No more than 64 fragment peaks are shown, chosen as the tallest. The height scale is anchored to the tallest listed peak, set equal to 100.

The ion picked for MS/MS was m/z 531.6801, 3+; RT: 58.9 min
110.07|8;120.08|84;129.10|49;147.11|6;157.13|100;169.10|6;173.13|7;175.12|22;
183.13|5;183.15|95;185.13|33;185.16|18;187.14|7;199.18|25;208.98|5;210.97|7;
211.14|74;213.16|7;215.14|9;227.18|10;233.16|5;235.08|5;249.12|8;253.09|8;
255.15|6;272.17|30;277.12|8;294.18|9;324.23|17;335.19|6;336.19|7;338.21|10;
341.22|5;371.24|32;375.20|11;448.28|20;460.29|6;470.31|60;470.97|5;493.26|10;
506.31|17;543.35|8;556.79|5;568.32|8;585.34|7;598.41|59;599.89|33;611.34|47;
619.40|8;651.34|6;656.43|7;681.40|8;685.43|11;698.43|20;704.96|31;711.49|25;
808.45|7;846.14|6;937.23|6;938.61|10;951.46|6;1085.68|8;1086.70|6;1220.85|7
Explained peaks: 175.12 = y1 +R, 272.17 = y2 +P, 371.24 = y3 +V, 470.31 = y4 +V, 598.41 = y5 +K, 711.49 = y6 +I, 938.61 = y8 +NL, 1085.68 = y9 +F, 543.35 = y9^2, 599.89 = y10^2 +L, 656.43 = y11^2 +L, 704.96 = y12^2 +P, 185.13 = b2 +AL, 255.15 = y2-NH3, 157.13 = a2, 183.15 = LP-CO internal, 199.18 = LL-CO internal, 211.14 = LP internal, 227.18 = LL internal, 324.23 = LPL internal, 341.22 = NLI internal, 375.20 = LFN internal, 585.34 = PLLFN internal, 698.43 = PLLFNL internal, 120.08 = immonium F
Ranking: {"ALPLLFNLIKVVPR": "confident"}
Elemental formula: C78H133N19O16; Calculated mass: 1592.0178 Da; Mass error: +0.4 ppm; Intensity explained: 67%; Bonds covered: 11 of 13; Taxon: Homo sapiens; Observed mass: 1592.018 Da

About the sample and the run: The analysed material came from Homo sapiens. The digesting enzyme was trypsin. Fragmentation type: HCD.